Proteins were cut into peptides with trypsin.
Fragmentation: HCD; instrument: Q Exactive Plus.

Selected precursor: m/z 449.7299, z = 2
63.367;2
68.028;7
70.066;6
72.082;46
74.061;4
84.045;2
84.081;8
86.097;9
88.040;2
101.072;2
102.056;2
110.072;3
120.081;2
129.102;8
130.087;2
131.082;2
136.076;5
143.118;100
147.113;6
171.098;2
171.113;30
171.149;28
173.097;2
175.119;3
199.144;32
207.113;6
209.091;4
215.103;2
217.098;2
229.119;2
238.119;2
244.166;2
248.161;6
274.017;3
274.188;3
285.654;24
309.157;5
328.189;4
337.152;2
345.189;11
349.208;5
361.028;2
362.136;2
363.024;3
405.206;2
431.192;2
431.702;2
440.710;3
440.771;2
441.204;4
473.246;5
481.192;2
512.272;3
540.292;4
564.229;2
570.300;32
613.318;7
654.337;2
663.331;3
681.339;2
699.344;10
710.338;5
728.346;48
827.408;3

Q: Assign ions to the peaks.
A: 147.113 -> y1 +K, 248.161 -> y2 +T, 349.208 -> y3 +T, 512.272 -> y4 +Y, 613.318 -> y5 +T, 728.346 -> y6 +D, 827.408 -> y7 +V, 171.113 -> b2 +AV, 129.102 -> y1-H2O, 130.087 -> y1-NH3, 710.338 -> y6-H2O, 405.206 -> y7-H2O 2+, 143.118 -> a2, 215.103 -> int(VD), 481.192 -> int(DTYT), 72.082 -> Imm-V, 74.061 -> Imm-T, 84.081 -> Imm-K-NH3, 88.040 -> Imm-D, 136.076 -> Imm-Y

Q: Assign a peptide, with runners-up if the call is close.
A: AVDTYTTK
Estimated probability: 0.99